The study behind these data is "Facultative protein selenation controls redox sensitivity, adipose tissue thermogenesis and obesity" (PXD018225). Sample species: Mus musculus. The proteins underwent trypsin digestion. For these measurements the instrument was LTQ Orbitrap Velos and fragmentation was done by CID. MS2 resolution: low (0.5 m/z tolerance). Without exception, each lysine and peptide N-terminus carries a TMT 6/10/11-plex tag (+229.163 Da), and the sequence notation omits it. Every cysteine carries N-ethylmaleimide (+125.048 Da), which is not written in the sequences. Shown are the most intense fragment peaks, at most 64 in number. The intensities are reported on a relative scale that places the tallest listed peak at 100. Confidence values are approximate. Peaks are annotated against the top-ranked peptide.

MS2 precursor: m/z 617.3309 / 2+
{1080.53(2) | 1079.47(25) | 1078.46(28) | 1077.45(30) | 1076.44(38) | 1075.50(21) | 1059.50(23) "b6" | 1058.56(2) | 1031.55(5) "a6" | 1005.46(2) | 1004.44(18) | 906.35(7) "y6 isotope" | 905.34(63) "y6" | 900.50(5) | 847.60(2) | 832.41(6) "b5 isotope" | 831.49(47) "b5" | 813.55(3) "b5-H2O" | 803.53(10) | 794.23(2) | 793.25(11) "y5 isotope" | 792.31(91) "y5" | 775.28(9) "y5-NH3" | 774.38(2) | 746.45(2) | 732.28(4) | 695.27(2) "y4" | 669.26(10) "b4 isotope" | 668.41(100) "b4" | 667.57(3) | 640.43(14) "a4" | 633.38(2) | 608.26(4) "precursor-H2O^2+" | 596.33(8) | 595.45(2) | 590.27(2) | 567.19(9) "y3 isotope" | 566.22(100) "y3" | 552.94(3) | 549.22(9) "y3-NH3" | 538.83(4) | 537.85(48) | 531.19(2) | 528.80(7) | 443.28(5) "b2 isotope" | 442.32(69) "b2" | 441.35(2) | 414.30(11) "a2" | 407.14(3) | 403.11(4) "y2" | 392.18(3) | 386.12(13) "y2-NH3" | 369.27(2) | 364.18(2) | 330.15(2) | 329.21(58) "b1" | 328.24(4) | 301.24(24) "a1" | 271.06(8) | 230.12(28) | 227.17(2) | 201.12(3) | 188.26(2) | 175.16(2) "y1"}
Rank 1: VIPEYCR
Confidence in the match: 99%
Modifications: only the fixed ones; Formula: C53[13C]4H89N12[15N]O15S; Monoisotopic mass: 1232.6426 Da; Mass error: +3.7 ppm; Explained intensity: 68%; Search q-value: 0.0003; Order taken from the database: none